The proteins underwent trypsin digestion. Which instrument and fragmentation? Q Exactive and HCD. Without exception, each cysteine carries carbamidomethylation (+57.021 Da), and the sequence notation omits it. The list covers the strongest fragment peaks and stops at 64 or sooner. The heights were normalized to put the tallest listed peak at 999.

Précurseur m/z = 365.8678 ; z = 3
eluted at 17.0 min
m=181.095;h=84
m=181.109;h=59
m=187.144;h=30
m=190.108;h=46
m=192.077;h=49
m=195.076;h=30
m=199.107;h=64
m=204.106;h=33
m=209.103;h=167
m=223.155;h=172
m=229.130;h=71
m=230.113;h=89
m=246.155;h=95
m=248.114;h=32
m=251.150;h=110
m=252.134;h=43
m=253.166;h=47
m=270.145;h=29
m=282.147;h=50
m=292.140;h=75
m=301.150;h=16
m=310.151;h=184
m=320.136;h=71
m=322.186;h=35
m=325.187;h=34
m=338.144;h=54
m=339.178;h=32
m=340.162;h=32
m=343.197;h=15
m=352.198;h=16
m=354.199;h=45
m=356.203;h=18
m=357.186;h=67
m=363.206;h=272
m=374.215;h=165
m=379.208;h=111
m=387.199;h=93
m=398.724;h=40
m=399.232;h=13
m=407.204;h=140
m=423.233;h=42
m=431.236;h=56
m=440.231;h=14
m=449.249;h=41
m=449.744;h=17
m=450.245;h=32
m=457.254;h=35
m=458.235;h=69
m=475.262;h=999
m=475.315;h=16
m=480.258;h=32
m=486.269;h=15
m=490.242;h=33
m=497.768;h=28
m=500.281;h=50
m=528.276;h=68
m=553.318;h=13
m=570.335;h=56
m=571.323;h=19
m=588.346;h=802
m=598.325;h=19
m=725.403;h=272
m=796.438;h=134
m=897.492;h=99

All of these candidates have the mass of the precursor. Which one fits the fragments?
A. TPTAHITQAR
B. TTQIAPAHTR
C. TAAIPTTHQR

Candidate A. Per candidate, the matched b and y ions number 11 for A, 1 for B and 2 for C.

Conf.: 99%
Marked peaks: 181.10 b2-H2O, 181.11 int(AH-CO), 199.11 b2, 209.10 int(AH), 223.16 int(HI-CO), 229.13 y2-NH3, 230.11 int(TQ), 246.16 y2, 251.15 int(HI), 252.13 int(PTA-H2O), 270.15 int(PTA), 282.15 b3-H2O, 292.14 int(TAH-H2O), 301.15 int(TQA), 310.15 int(TAH), 322.19 int(AHI), 325.19 int(ITQ-H2O), 343.20 int(ITQ), 352.20 int(HIT), 354.20 y6-H2O++, 356.20 y3-H2O, 357.19 y3-NH3, 363.21 y6++, 374.22 y3, 398.72 y7++, 407.20 int(PTAH), 423.23 int(TAHI), 449.25 y8++, 457.25 y4-H2O, 458.24 y4-NH3, 475.26 y4, 480.26 int(HITQ), 490.24 b5-H2O, 570.34 y5-H2O, 571.32 y5-NH3, 588.35 y5, 725.40 y6, 796.44 y7, 897.49 y8